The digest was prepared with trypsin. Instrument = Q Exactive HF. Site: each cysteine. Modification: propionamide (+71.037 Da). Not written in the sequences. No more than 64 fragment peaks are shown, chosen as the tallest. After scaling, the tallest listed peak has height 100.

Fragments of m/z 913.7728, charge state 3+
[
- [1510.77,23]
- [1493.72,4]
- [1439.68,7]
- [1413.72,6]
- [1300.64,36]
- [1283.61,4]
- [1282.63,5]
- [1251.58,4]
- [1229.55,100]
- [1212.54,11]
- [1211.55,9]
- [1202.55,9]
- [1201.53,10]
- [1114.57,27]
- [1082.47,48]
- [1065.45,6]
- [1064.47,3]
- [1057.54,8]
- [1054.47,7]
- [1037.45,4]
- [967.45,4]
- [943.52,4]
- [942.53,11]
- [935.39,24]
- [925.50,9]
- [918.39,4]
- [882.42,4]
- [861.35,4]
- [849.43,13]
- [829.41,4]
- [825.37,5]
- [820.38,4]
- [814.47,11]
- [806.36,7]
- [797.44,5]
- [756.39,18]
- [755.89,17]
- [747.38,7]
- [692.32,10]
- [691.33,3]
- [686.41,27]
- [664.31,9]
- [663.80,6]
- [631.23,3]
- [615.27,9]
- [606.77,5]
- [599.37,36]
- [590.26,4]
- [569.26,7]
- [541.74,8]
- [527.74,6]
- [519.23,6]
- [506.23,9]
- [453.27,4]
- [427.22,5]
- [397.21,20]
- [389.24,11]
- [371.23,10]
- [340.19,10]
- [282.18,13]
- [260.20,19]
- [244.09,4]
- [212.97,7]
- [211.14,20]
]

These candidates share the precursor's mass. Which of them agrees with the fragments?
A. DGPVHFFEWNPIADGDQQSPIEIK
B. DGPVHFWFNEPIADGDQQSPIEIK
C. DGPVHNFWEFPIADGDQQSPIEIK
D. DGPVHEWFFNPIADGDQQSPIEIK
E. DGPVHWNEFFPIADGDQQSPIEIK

The answer is E. Matched b and y ions by option: 17 for A, 17 for B, 20 for C, 17 for D and 23 for E.

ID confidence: 0.99
Matched peaks:
b10: 1229.55
b9: 1082.47
y12: 1300.64
y5: 599.37
y6: 686.41
y10: 1114.57
b8: 935.39
y14: 1510.77
int. PI: 211.14
int. PIAD: 397.21
y2: 260.20
y14 2+ isotope: 756.39
y14 2+: 755.89
int. PIA: 282.18
y3: 389.24
y7: 814.47
y8: 942.53
y3-H2O: 371.23
b6: 692.32
int. PIE: 340.19
b10 2+: 615.27
b5: 506.23
y8-NH3: 925.50
y9: 1057.54
b9 2+: 541.74
b12: 1439.68
b7: 806.36
y14-NH3 2+: 747.38
int. PIADGD: 569.26
a9: 1054.47
b9-NH3: 1065.45
b11 2+: 663.80
y13: 1413.72
y12-H2O: 1282.63
y7-NH3: 797.44
b10-NH3 2+: 606.77
int. SPIE: 427.22
int. NE: 244.09
int. PIEI: 453.27
y14-NH3: 1493.72
y15 2+: 829.41
b8-NH3: 918.39
y12-NH3: 1283.61
b9-H2O: 1064.47